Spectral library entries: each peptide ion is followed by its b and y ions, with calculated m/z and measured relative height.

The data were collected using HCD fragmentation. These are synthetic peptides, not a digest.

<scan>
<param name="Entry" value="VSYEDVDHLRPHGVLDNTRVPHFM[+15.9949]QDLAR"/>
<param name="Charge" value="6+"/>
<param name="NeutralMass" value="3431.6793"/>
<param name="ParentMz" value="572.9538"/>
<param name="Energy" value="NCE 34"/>
<productMz>175.1190 187.1077 246.1561 359.2401 375.1842 448.7184 474.2671 479.2137 517.2478 534.2719 565.7742 602.3256 610.3090 643.3317 662.3389 708.0252 735.3663 740.3761 749.3610 768.3891 792.4099 800.9043 830.1045 858.4177 859.4365 875.7908 896.4294 914.1331 914.9598 947.1559 964.4940 985.4982 993.0047</productMz>
<I>54 100 14 79 8 35 33 3 5 39 8 75 13 9 9 6 40 42 26 18 16 19 20 15 7 14 12 17 13 6 11 5 7</I>
<ann>"y1" "b2" "y2" "y3" "y6++" "y7++" "y4" "b4" "y8++" "y13+++" "y9++" "y5" "y15+++" "y16+++" "y17+++" "y18+++" "b19+++" "y19+++" "y6" "b20+++" "y20+++" "y13++" "y21+++" "y14++" "b15++" "y22+++" "y7" "y23+++" "y15++" "y24+++" "y16++" "y25+++" "y17++"</ann>
</scan>

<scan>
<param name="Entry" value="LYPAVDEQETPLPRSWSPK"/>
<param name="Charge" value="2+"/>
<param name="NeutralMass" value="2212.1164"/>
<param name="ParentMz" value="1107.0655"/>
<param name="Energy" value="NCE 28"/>
<productMz>147.1128 244.1656 277.1547 331.1976 374.2074 445.2445 517.2769 544.3130 604.3090 659.3399 760.4100 777.8992 788.3825 835.4127 857.4628 884.9468 916.4411 968.9918 970.5469 985.4863 1045.4836 1050.5234 1067.5996 1146.5314 1168.6473 1297.6899 1356.6682 1425.7485 1554.7911 1669.8180</productMz>
<I>1 9 3 5 2 2 1 3 2 2 1 6 2 3 13 4 1 100 1 1 3 6 14 3 8 3 2 2 3 2</I>
<ann>"y1" "y2" "b2" "y3" "b3" "b4" "y4" "b5" "y5" "b6" "y6" "y13++" "b7" "y14++" "y7" "y15++" "b8" "y17++" "y8" "b17++" "b9" "y18++" "y9" "b10" "y10" "y11" "b12" "y12" "y13" "y14"</ann>
</scan>

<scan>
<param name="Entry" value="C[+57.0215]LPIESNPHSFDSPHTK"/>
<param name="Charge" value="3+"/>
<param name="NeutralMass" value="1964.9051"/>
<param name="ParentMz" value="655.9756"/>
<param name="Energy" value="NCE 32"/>
<productMz>147.1128 248.1605 274.1220 371.1747 385.2194 482.2722 528.2489 576.7753 633.7968 677.3127 684.3311 741.8340 742.8274 798.3761 814.3763 831.3995 846.9025 918.4316 1055.4905 1152.5432 1353.6182</productMz>
<I>6 7 28 1 6 7 2 9 2 11 2 25 3 17 2 10 100 15 3 22 4</I>
<ann>"y1" "y2" "b2" "b3" "y3" "y4" "y9++" "y10++" "y11++" "y12++" "y6" "y13++" "b13++" "y14++" "b7" "y7" "y15++" "y8" "y9" "y10" "y12"</ann>
</scan>

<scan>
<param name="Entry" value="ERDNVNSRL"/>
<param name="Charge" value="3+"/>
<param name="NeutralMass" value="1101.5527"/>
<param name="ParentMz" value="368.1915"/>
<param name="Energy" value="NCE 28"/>
<productMz>132.1019 245.1426 258.1141 286.1510 288.2030 294.6768 307.6483 375.2350 401.1779 489.2780 515.2208 588.3464 614.2892</productMz>
<I>5 1 2 2 2 1 2 31 10 89 100 2 8</I>
<ann>"y1" "y4++" "b4++" "b2" "y2" "y5++" "b5++" "y3" "b3" "y4" "b4" "y5" "b5"</ann>
</scan>

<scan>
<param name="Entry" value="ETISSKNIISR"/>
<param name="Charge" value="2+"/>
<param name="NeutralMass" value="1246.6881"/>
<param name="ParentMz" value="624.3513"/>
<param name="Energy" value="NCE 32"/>
<productMz>175.1190 231.0975 262.1510 344.1816 365.7321 375.2350 409.2481 431.2137 452.7642 488.3191 509.3062 518.2457 559.8300 602.3621 730.4570 760.3835 817.4890 873.4677 904.5211 986.5517 1017.6051 1118.6528</productMz>
<I>7 19 10 3 4 12 5 1 26 10 24 1 14 34 22 2 43 2 100 1 25 1</I>
<ann>"y1" "b2" "y2" "b3" "y6++" "y3" "y7++" "b4" "y8++" "y4" "y9++" "b5" "y10++" "y5" "y6" "b7" "y7" "b8" "y8" "b9" "y9" "y10"</ann>
</scan>